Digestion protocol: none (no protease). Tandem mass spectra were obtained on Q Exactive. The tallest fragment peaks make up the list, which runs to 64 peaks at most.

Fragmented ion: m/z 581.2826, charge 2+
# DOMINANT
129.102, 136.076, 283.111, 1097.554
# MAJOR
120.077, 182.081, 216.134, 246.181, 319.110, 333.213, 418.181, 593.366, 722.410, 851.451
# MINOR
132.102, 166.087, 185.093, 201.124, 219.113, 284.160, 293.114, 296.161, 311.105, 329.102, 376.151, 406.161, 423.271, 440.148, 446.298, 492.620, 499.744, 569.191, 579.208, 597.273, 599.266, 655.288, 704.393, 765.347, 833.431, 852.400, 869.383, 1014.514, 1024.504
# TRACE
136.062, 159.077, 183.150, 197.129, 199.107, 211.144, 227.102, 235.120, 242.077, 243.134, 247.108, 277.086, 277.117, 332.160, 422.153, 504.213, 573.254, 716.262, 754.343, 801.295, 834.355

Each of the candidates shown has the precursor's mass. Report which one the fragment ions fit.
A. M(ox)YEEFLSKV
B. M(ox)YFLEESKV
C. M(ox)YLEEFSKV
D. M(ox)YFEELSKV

Pick A, M(ox)YEEFLSKV. The b and y ions that match come to 11 for A, 6 for B, 5 for C and 8 for D.

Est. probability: 0.99
Fragment ions: 136.076 [imm. Y]; 283.111 [a2]; 851.451 [y7]; 333.213 [y3]; 722.410 [y6]; 593.366 [y5]; 246.181 [y2]; 440.148 [b3]; 311.105 [b2]; 1014.514 [y8]; 765.347 [b6-CH4SO]; 446.298 [y4]; 376.151 [b3-CH4SO]; 704.393 [y6-H2O]; 406.161 [EEF internal]; 569.191 [b4]; 716.262 [b5]; 422.153 [YEE internal]; 247.108 [b2-CH4SO]